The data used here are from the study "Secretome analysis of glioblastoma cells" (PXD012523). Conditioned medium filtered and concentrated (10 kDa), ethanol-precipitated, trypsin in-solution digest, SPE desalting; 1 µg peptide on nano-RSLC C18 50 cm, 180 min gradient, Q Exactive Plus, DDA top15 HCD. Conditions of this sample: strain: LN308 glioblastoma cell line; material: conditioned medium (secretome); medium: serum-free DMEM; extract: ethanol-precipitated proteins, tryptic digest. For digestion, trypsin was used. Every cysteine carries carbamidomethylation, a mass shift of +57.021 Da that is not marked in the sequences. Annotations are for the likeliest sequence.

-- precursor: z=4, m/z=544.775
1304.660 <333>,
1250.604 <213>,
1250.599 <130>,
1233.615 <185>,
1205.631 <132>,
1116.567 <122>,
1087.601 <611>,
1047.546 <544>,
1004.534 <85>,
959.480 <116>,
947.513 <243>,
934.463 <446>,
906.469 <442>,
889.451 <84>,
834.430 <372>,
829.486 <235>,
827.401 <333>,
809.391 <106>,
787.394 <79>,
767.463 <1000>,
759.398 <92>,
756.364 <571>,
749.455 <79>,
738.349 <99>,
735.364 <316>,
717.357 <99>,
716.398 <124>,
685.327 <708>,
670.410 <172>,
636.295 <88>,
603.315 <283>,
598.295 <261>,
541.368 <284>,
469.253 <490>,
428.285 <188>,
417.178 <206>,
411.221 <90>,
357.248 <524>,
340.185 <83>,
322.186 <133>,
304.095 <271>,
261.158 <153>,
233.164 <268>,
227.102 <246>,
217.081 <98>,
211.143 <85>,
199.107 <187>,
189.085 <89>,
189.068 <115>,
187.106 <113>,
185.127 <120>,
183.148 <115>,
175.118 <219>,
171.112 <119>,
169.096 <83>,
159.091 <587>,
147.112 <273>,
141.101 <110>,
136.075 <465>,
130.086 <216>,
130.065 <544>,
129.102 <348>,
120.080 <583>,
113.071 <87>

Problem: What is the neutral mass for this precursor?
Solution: Mass (neutral) 2175.071 Da, computed as (m/z − 1.00728) × 4.

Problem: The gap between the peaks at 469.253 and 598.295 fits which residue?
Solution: Taking the difference yields 129.042, in agreement with glutamate (E), residue mass 129.043.

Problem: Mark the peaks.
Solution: {"y1": 175.118, "y2": 322.186, "y3": 469.253, "y4": 598.295, "y5": 685.327, "y6": 756.364, "y7": 827.401, "b6": 636.295, "b7": 735.364, "b8": 834.430, "b9": 947.513, "b10": 1004.534, "b12": 1250.604, "y6-H2O": 738.349, "y7-H2O": 809.391, "y17-NH3++": 934.463, "b7-H2O": 717.357, "GMD internal": 304.095, "IGMD internal": 417.178, "imm(F)": 120.080, "imm(Y)": 136.075}

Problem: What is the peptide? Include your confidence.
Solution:
  AGYTDKVVIGMDVAASEFFR	99%